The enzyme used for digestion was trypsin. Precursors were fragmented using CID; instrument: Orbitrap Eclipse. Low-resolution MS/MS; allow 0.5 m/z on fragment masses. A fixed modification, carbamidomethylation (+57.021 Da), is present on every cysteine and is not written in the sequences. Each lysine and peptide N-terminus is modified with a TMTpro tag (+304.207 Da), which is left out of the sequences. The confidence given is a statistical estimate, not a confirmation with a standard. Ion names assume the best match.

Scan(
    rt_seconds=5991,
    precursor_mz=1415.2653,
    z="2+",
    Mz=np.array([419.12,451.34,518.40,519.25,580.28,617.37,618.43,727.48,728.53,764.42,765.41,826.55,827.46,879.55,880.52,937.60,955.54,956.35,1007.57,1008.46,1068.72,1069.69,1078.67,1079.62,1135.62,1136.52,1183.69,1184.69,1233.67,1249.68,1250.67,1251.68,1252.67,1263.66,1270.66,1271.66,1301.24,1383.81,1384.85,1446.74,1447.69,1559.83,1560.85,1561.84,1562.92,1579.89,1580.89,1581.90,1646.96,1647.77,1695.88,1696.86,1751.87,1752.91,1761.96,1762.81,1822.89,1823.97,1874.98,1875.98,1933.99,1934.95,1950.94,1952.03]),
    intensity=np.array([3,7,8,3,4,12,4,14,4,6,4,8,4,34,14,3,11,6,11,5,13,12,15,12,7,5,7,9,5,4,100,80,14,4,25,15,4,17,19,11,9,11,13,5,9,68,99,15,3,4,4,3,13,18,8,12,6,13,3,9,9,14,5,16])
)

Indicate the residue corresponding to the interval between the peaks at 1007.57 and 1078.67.
Gap: 71.10 | Match: alanine (A) | Residue mass: 71.04

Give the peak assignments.
* 451.34 = y1
* 580.28 = y2
* 727.48 = y3
* 826.55 = y4
* 955.54 = y5
* 1068.72 = y6
* 1183.69 = y7
* 1270.66 = y8
* 1383.81 = y9
* 1579.89 = y11
* 1751.87 = y13
* 1822.89 = y14
* 1950.94 = y15
* 518.40 = b2
* 617.37 = b3
* 764.42 = b4
* 879.55 = b5
* 1007.57 = b6
* 1078.67 = b7
* 1135.62 = b8
* 1250.67 = b9
* 1446.74 = b11
* 1559.83 = b12
* 1646.96 = b13
* 1761.96 = b14
* 1874.98 = b15
* 937.60 = y5-H2O
* 1562.92 = y11-NH3
* 1933.99 = y15-NH3
* 1233.67 = b9-NH3
* 519.25 = b2 13C
* 618.43 = b3 13C
* 728.53 = y3 13C
* 765.41 = b4 13C
* 827.46 = y4 13C
* 880.52 = b5 13C
* 956.35 = y5 13C
* 1008.46 = b6 13C
* 1079.62 = b7 13C
* 1136.52 = b8 13C
* 1251.68 = b9 13C
* 1271.66 = y8 13C
* 1447.69 = b11 13C
* 1560.85 = b12 13C

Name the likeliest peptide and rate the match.
1. NVVFDQAGDPVLSDIEVFEK	very strong

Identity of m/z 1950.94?
The signal at m/z 1950.94 is annotated y15: the last 15 residues (QAGDPVLSDIEVFEK), charge 1+.

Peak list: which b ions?
b2, b3, b4, b5, b6, b7, b8, b9, b11, b12, b13, b14 and b15.

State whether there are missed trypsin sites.
Missed cleavages: none.